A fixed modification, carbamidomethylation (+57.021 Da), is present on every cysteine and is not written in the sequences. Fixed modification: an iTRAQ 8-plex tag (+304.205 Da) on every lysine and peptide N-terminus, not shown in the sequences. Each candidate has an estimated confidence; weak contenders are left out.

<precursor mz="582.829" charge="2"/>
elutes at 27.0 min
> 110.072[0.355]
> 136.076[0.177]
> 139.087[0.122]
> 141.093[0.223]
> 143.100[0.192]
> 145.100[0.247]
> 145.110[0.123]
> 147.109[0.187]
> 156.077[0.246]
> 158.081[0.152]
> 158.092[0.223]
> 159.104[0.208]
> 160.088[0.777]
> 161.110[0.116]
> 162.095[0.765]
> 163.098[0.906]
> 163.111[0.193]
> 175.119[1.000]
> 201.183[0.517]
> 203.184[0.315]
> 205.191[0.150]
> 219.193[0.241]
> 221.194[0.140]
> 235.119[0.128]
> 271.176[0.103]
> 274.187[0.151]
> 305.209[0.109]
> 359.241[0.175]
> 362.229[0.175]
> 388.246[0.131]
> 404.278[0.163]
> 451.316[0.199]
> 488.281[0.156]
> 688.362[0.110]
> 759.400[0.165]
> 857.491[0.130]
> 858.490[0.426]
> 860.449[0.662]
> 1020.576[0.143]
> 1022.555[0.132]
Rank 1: TAAEEALR (near certain)
PTMs: only the fixed ones
Theoretical neutral mass: 1163.6453 Da
Matched intensity: 18%
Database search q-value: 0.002
Source protein: Laminin subunit gamma-1 (LAMC1, P11047)
Fragment annotation: 158.09 is y1-NH3, 175.12 is y1, 271.18 is y2-NH3, 359.24 is y3, 488.28 is y4, 688.36 is y6, 759.40 is y7

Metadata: Origin (species): Homo sapiens. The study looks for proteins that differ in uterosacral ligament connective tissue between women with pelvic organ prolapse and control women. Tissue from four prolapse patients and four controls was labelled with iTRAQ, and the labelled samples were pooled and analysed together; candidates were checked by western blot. The proteins had been digested by trypsin. The instrument in this experiment was Q Exactive.